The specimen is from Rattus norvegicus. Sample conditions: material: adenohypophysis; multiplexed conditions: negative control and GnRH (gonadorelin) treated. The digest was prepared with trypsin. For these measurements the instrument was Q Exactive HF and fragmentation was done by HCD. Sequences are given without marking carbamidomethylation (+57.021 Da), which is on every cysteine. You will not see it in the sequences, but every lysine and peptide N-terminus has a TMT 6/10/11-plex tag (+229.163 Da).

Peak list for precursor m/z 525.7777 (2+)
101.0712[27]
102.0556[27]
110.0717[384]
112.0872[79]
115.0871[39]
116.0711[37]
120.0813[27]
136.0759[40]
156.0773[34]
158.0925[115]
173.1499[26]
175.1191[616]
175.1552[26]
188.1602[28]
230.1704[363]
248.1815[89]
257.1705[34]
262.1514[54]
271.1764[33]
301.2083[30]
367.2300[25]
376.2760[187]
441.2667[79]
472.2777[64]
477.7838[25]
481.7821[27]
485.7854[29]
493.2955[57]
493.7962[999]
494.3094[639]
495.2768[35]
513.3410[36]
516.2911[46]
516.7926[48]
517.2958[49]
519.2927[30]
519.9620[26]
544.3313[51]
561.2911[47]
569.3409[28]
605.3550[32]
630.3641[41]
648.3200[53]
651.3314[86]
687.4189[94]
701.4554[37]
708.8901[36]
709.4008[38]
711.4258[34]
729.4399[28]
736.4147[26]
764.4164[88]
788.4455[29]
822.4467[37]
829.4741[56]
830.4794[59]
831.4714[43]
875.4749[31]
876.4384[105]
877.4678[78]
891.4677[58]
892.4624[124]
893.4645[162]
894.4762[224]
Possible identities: {"MAESVER": 0.40, "MEASIDR": 0.15}
Observed mass: 1049.541 Da
Peak labels (first sequence): 175.1191 is y1, 230.1704 is intact tag, 158.0925 is y1-NH3, 876.4384 is b6, 112.0872 is imm. R-NH3, 648.3200 is b4, 561.2911 is b3, 102.0556 is imm. E